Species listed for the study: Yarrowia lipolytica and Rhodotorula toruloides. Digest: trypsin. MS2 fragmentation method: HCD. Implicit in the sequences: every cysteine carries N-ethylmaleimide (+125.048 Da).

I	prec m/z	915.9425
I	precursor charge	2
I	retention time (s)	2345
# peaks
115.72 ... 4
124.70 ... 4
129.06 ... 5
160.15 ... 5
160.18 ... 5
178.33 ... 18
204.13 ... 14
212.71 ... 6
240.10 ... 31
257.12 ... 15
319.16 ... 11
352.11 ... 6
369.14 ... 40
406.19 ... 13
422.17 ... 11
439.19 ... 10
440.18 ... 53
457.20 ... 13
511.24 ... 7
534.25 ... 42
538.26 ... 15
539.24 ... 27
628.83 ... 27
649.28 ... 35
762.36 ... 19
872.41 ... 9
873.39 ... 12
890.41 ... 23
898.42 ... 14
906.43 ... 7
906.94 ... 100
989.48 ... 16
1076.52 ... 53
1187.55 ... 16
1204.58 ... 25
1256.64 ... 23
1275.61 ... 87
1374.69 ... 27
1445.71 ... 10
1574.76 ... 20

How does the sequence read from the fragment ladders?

Precursor neutral mass is 1829.870 Da (m/z 915.9425, charge state 2+).

y-ion ladder, read starting at the C-terminus, from H2O plus a proton (19.018):
y2 204.13: +185.11 = a gap (could be G + K, in either order)
y3 319.16: +115.03 = D
y4 406.19: +87.03 = S
y? 534.25: +128.06 = a gap (could be Q, or A + G, in either order)
y? 649.28: +115.03 = a gap consistent with D
y? 762.36: +113.08 = L/I
y? 890.41: +128.05 = Q
y? 989.48: +99.07 = V
y? 1076.52: +87.04 = S
y? 1204.58: +128.06 = Q
y? 1275.61: +71.03 = A
y? 1374.69: +99.08 = V
y? 1445.71: +71.02 = A
y? 1574.76: +129.05 = E
From the last y ion to the intact peptide (MH+): 256.12 = a gap consistent with Q + Q

b series, N-terminal residue first, counted from a proton (1.007):
b2 257.12: +256.11 = a gap consistent with Q + Q
b4 457.20: +200.08 = a gap (could be A + E, in either order)

Partial sequence: (256.11 Da)EAVAQSVQL(115.03 Da)(128.06 Da)SD(185.11 Da). Read L as L or I.

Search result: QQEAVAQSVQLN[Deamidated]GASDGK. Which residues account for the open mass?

QQ weighs 256.117, for the gap of 256.11.
N[Deamidated] weighs 115.027, for the gap of 115.03.
GA weighs 128.059, for the gap of 128.06.
GK weighs 185.116, for the gap of 185.11.
The peptide's calculated mass is 1829.876 Da.

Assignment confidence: 99%
Matched peaks: 129.06 internal GA | 204.13 y2 | 240.10 b2-17 | 257.12 b2 | 319.16 y3 | 369.14 b3-17 | 406.19 y4 | 439.19 b4-18 | 440.18 b4-17 | 457.20 b4 | 534.25 y6 | 538.26 b5-18 | 539.24 b5-17 | 649.28 y7 | 762.36 y8 | 872.41 y9-18 | 873.39 y9-17 | 890.41 y9 | 906.94 p-18^2 | 989.48 y10 | 1076.52 y11 | 1187.55 y12-17 | 1204.58 y12 | 1275.61 y13 | 1374.69 y14 | 1445.71 y15 | 1574.76 y16